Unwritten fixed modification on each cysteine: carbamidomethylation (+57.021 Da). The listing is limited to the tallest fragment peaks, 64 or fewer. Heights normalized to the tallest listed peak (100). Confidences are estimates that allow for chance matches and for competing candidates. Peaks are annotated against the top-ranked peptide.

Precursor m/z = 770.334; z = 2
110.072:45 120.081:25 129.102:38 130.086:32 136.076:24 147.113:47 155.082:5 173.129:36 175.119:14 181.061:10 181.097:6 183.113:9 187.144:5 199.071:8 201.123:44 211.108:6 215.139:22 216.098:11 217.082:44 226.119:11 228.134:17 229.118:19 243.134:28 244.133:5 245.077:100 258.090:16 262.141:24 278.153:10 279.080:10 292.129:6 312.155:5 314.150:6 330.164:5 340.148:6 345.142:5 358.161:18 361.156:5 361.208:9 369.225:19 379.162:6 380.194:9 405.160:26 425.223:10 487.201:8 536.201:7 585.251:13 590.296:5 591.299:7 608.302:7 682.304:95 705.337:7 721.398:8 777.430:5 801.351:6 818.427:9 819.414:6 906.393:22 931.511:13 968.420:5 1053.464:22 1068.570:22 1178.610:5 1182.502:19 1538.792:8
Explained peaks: 245.077: b2; 682.304: y5; 147.113: y1; 110.072: immonium H; 217.082: a2; 129.102: y1-H2O; 130.086: y1-NH3; 243.134: int EI; 405.160: int PCF; 120.081: immonium F; 906.393: y7; 1053.464: y8; 215.139: int EI-CO; 1182.502: y9; 358.161: b3; 258.090: int PC; 585.251: y4; 278.153: y2; 425.223: y3; 487.201: b4; 536.201: int PCFM; 340.148: b3-H2O; 330.164: a3
Interpretation: DEIEFSHPCFMK - 99%
Modifications: only the fixed ones
Elemental formula: C68H98N16O21S2
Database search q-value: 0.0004
Observed mass: 1538.653 Da

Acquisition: The study covers Spodoptera frugiperda and Trichoplusia ni. Conditions of this sample: strain: Sf21; material: cells; extract: tryptic peptides, high pH reversed-phase prefractionated; method: MaxQuant Andromeda peak list, HCD FTMS. The proteins underwent trypsin digestion. Processing: isotope clusters collapsed and converted to charge 1; other peaks left as measured.